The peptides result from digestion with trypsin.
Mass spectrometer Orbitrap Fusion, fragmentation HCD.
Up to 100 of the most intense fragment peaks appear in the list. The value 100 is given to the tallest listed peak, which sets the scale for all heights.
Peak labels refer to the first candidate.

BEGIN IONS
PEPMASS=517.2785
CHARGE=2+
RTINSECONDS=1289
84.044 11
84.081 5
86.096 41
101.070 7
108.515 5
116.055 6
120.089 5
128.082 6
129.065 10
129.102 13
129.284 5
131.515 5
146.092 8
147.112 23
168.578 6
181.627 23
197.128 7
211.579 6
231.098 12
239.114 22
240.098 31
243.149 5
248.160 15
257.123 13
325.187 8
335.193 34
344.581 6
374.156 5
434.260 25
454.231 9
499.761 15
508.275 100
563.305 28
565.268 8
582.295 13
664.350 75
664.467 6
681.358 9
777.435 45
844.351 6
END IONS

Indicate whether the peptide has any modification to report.
None to report.

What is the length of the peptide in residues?
9 residues in total.

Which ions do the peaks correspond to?
y1 +K (147.112); y2 +T (248.160); y3 +S (335.193); y4 +V (434.260); y5 +E (563.305); y6 +T (664.350); y7 +I (777.435); b2 +QQ (257.123); y1-H2O (129.102); b2-H2O (239.114); b2-NH3 (240.098); b4-NH3 (454.231); b6-H2O (681.358); a1 (101.070); p-H2O²⁺ (508.275); int TE (231.098); imm(E-H2O) (84.044); imm(K-NH3) (84.081); imm(L/I) (86.096)

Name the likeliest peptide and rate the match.
QQITEVSTK
Est. probability: 0.99

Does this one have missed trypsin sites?
No missed cleavages.

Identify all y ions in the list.
y1, y2, y3, y4, y5, y6 and y7.

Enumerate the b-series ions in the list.
b2.